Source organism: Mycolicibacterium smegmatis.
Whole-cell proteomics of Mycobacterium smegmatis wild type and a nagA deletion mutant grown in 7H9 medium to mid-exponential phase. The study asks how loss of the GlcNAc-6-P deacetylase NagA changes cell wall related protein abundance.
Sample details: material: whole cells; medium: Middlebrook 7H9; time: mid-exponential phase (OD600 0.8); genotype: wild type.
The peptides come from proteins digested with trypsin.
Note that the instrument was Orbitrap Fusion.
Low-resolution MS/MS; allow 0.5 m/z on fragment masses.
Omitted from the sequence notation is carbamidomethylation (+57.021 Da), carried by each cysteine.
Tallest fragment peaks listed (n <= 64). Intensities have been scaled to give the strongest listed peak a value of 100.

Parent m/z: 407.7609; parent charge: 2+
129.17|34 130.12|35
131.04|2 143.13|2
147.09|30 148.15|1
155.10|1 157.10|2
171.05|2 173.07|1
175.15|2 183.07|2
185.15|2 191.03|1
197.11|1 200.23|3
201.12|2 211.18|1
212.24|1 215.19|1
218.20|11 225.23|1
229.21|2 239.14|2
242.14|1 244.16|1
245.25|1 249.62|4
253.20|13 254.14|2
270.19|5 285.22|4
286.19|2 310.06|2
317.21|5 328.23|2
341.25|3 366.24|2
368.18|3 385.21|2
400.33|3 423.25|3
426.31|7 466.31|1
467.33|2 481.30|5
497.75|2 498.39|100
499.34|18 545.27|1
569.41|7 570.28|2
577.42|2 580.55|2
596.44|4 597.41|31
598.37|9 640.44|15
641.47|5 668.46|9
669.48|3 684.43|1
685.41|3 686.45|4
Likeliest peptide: IRLDVAK [0.98]
Modifications: none | Theoretical neutral mass: 813.5072 Da | Matched intensity: 77% | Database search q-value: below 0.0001 | From protein: Dihydroxy-acid dehydratase (ilvD, I7FCR6) | Location: 517-523 | Species: Mycolicibacterium smegmatis | Order not fixed by the main ion series: I1-R2, L3-D4
Peaks accounted for:
  147.09 y1
  218.20 y2
  317.21 y3
  270.19 b2
  498.39 b4
  597.41 b5
  668.46 b6
  129.17 y1-H2O
  130.12 y1-NH3
  200.23 y2-H2O
  253.20 b2-NH3
  481.30 b4-NH3
  569.41 a5
  640.44 a6
  499.34 b4 M+1
  598.37 b5 M+1
  669.48 b6 M+1